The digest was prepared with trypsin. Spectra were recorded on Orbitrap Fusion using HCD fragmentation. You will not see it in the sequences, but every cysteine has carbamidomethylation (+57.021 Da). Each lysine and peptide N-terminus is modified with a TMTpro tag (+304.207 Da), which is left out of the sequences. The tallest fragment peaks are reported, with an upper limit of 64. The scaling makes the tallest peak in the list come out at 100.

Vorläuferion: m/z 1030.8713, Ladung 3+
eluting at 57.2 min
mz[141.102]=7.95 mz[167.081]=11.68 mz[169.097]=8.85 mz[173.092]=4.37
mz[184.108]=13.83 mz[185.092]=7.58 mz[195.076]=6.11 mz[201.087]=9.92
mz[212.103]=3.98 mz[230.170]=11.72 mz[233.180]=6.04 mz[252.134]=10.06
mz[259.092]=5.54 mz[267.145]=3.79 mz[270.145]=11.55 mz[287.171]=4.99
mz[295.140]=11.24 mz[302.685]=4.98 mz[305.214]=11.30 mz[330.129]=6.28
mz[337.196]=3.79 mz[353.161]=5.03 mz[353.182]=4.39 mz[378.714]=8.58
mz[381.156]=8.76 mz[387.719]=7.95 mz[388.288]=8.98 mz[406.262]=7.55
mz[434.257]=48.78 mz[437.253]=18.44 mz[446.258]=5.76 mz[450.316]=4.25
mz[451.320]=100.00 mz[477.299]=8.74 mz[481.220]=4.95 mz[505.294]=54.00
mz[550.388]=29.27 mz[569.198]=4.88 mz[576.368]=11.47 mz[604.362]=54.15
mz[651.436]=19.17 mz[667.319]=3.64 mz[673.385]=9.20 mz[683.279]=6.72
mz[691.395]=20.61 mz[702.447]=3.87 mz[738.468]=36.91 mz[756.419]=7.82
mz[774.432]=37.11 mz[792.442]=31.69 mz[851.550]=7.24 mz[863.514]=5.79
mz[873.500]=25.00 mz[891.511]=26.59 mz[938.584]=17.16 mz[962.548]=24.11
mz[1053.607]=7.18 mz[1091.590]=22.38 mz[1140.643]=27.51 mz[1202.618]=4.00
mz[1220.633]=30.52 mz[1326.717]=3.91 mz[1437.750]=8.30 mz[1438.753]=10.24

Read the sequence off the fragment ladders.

For precursor m/z 1030.8713 and charge 3+: neutral mass 3089.592 Da.

y series read C-terminus first; origin at water plus a proton (19.018):
y1 451.320: +432.302 = K(+304.21)
y2 550.388: +99.068 = V
y3 651.436: +101.048 = T
y4 738.468: +87.032 = S
y5 851.550: +113.082 = L/I
y6 938.584: +87.034 = S
y7 1053.607: +115.023 = D
y8 1140.643: +87.036 = S
y9 1326.717: +186.074 = W
How far from the last y ion to MH+? 1763.88 = an unread stretch

Starting from a proton (1.007), the b series reads from the N-terminus:
b1 434.257: +433.250 = E with the terminal +304.21
b2 505.294: +71.037 = A
b3 604.362: +99.068 = V
b4 691.395: +87.033 = S
b5 792.442: +101.047 = T
b6 891.511: +99.069 = V
b7 962.548: +71.037 = A
b8 1091.590: +129.042 = E
b9 1220.633: +129.043 = E

The complement of y 1326.717 lies 544.26 from b 1220.633: an unread stretch

Together the steps give EAVSTVAEE(544.26 Da)WSDSLSTVK, with each open stretch written as its mass. L is written for L/I.

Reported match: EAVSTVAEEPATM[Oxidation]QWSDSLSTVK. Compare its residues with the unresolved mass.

544.26 = PATM[Oxidation]Q (calculated 544.232)
Its calculated mass is 3089.572 Da, and the precursor gives 3089.592.

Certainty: strong
Interpreted peaks:
m/z 451.32: y1
m/z 550.39: y2
m/z 651.44: y3
m/z 738.47: y4
m/z 851.55: y5
m/z 938.58: y6
m/z 1053.61: y7
m/z 1140.64: y8
m/z 1326.72: y9
m/z 434.26: b1
m/z 505.29: b2
m/z 604.36: b3
m/z 691.40: b4
m/z 792.44: b5
m/z 891.51: b6
m/z 962.55: b7
m/z 1091.59: b8
m/z 1220.63: b9
m/z 1437.75: y10-NH3
m/z 673.39: b4-H2O
m/z 774.43: b5-H2O
m/z 873.50: b6-H2O
m/z 1202.62: b9-H2O
m/z 406.26: a1
m/z 477.30: a2
m/z 576.37: a3
m/z 863.51: a6
m/z 141.10: internal PA-CO
m/z 169.10: internal PA
m/z 173.09: internal AT
m/z 201.09: internal AE
m/z 252.13: internal PAT-H2O
m/z 259.09: internal EE
m/z 270.15: internal PAT
m/z 330.13: internal AEE
m/z 305.21: cleaved tag
m/z 1438.75: y10-NH3 iso1